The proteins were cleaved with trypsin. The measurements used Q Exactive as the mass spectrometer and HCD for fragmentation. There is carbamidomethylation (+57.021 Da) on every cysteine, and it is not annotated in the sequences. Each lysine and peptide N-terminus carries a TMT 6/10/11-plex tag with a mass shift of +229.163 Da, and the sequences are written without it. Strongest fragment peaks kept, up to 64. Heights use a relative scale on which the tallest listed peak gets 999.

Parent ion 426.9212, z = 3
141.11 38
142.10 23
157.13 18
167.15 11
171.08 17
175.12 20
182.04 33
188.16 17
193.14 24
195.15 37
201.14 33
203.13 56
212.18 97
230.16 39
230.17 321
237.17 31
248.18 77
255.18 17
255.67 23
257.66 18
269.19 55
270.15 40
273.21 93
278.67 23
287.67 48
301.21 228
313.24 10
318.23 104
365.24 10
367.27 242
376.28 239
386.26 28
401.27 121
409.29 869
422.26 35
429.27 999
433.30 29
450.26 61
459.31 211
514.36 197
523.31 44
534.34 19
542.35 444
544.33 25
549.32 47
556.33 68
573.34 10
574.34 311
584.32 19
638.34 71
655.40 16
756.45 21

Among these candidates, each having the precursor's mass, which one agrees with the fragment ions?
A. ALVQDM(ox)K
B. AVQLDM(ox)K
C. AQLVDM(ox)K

AQLVDM(ox)K, listed as C.

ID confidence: 99%
Annotation: intact tag (230.17), a1 (273.21), b1 (301.21), y1 (376.28), a2 (401.27), b2 (429.27), y2-CH4SO (459.31), a3 (514.36), y2 (523.31), b3 (542.35), y3-CH4SO (574.34), y3 (638.34), b5 (756.45)